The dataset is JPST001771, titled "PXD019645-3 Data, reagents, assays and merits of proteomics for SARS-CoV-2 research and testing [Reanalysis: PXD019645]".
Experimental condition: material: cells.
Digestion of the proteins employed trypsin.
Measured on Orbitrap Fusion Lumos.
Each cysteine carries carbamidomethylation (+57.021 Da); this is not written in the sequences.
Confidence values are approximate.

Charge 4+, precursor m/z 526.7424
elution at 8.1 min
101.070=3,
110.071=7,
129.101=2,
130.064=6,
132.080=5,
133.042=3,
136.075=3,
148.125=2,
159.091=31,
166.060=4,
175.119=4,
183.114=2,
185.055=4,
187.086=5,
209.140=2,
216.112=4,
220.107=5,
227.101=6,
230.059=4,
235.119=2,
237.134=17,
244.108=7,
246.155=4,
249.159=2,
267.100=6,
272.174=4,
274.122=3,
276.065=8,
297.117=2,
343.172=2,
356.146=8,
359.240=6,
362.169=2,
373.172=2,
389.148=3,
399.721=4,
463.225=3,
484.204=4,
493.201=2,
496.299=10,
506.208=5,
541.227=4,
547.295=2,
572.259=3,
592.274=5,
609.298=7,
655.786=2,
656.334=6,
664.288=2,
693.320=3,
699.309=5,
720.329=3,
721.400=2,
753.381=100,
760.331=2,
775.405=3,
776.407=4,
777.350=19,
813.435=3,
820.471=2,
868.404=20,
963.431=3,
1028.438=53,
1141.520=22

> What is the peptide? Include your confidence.
VHPEEQGWICDPCHLAR
Conf.: 99%

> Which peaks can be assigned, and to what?
101.07 -> imm(Q), 110.07 -> imm(H), 133.04 -> imm(C(cam)), 159.09 -> imm(W), 175.12 -> y1, 209.14 -> a2, 216.11 -> int. GW-28, 227.10 -> int. PE, 235.12 -> int. HP, 237.13 -> b2, 244.11 -> int. GW, 246.16 -> y2, 274.12 -> int. IC, 276.07 -> int. CD, 356.15 -> int. PEE, 359.24 -> y3, 389.15 -> int. ICD, 463.23 -> b4, 484.20 -> int. PEEQ, 493.20 -> int. HPEE, 496.30 -> y4, 506.21 -> y8-17(2+), 541.23 -> int. PEEQG, 592.27 -> b5, 655.79 -> y10-17(2+), 656.33 -> y5, 720.33 -> b6, 753.38 -> y6, 760.33 -> b7-17, 777.35 -> b7, 868.40 -> y7, 963.43 -> b8, 1028.44 -> y8, 1141.52 -> y9